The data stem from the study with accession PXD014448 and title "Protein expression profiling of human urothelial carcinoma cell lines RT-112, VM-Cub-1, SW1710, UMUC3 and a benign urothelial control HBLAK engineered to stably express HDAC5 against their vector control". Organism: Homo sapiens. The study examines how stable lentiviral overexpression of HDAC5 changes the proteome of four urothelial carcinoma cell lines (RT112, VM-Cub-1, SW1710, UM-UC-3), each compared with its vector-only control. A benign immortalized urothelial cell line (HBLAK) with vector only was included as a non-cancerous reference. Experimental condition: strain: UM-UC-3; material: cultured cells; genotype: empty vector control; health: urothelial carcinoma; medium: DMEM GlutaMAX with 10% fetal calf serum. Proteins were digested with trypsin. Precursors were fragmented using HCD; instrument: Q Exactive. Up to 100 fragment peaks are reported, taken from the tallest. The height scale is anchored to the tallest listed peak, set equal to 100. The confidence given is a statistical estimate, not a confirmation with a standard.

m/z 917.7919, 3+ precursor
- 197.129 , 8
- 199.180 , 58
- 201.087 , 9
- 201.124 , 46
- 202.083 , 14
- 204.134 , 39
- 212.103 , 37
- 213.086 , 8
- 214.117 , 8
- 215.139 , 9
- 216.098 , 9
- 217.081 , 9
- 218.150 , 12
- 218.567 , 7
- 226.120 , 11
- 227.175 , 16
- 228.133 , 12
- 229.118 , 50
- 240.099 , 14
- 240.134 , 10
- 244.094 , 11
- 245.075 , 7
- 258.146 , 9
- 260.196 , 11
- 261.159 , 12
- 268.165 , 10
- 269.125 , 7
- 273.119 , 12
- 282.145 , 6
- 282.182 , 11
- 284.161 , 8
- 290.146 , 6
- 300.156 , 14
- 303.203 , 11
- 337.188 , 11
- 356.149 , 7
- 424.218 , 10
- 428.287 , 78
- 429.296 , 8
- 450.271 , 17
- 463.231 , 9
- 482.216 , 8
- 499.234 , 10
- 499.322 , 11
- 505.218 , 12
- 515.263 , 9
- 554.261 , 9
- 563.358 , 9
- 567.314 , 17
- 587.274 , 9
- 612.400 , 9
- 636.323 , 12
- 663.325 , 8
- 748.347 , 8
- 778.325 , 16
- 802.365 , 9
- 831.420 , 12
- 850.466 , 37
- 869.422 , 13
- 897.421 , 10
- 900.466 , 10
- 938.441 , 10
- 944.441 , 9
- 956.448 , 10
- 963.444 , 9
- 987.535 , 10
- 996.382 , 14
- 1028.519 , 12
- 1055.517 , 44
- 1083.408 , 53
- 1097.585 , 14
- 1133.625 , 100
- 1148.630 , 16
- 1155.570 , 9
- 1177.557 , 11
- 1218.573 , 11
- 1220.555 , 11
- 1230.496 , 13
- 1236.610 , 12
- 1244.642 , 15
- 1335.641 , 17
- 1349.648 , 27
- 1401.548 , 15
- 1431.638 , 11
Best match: [Carbamidomethyl]-KYGGPPPDSVYSGQQPSVGTEIFVGK - 0.20; else K[Carbamidomethyl]YGGPPPDSVYSGQQPSVGTEIFVGK - 0.10; else another sequence or form - 0.70
Measured neutral mass: 2750.354 Da
Assignments for the leading candidate:
204.134 y2
212.103 internal GGP
240.134 internal VGT-H2O
258.146 internal VGT
273.119 internal SGQ
282.182 y5++
284.161 internal PSV
303.203 y3
450.271 y4
463.231 b4
563.358 y5
567.314 y11++
850.466 y8
869.422 b8
938.441 b9-H2O
956.448 b9
1055.517 b10
1133.625 y11
1218.573 b11
1244.642 y12-NH3